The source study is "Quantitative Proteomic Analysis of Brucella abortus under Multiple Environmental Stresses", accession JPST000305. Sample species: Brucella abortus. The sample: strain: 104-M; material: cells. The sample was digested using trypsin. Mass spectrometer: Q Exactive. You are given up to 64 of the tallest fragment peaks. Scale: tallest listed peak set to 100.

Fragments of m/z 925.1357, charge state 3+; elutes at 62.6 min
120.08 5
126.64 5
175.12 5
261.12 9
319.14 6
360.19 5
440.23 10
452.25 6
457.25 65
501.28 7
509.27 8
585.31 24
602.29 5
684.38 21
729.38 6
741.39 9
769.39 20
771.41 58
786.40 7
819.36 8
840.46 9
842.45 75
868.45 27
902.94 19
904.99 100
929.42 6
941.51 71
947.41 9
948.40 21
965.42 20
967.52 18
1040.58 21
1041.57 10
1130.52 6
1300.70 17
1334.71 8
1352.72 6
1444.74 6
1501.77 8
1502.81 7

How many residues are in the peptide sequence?
27 amino acid residues.

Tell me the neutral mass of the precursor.
Multiplying (m/z − 1.00728) by 3 gives a neutral mass of 2772.385 Da.

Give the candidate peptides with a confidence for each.
  DTFGNSTLEPPIGSGPYVVASVQPGQR [99%]

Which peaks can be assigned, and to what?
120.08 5 Imm-F
126.64 5 ?
175.12 5 y1+
261.12 9 internal-PY
319.14 6 internal-FGN
360.19 5 internal-PYV
440.23 10 y4-NH3+
452.25 6 internal-PPIGS
457.25 65 y4+
501.28 7 ?
509.27 8 internal-PPIGSG
585.31 24 y5+
602.29 5 ?
684.38 21 y6+
729.38 6 ?
741.39 9 ?
769.39 20 ?
771.41 58 y7+
786.40 7 ?
819.36 8 ?
840.46 9 ?
842.45 75 y8+
868.45 27 ?
902.94 19 ?
904.99 100 y18++
929.42 6 ?
941.51 71 y9+
947.41 9 b9-H2O+
948.40 21 b9-NH3+
965.42 20 b9+
967.52 18 ?
1040.58 21 y10+
1041.57 10 ?
1130.52 6 ?
1300.70 17 y12+
1334.71 8 ?
1352.72 6 ?
1444.74 6 y14+
1501.77 8 y15+
1502.81 7 ?

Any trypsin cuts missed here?
No.

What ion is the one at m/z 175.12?
The peak at m/z 175.12 is assigned to y1+, which represents the last residue (R), charge 1+.

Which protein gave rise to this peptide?
Putative binding protein BruAb2_0648 (BruAb2_0648, Q577X5), residues 220 to 246.